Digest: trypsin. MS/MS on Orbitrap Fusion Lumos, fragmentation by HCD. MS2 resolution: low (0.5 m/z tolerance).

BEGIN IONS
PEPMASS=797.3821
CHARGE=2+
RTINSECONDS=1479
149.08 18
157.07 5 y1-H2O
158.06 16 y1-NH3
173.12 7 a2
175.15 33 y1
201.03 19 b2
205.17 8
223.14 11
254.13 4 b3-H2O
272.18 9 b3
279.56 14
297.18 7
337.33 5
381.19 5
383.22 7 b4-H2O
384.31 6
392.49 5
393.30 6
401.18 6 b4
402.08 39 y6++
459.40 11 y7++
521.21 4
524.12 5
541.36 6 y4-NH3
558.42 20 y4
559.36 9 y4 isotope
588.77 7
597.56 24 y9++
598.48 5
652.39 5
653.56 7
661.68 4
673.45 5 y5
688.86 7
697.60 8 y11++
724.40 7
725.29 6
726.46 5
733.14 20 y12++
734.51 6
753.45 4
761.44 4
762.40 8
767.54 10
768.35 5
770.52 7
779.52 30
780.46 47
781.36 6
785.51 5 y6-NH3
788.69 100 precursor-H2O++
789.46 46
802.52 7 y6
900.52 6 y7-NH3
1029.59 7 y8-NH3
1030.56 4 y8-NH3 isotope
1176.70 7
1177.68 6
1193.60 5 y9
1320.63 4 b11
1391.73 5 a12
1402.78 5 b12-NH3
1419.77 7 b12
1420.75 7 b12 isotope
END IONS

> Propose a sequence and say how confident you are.
#1 EAAEFEDEDRKVR [99%]

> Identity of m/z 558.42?
What appears at m/z 558.42 is y4, namely the last 4 residues (RKVR), charge 1+.

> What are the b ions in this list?
b2, b3, b4, b11 and b12.

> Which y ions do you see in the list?
y1, y4, y5, y6, y7, y9, y11 and y12.

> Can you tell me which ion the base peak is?
You are looking at precursor-H2O++ at m/z 788.69, which corresponds to the whole peptide after loss of water.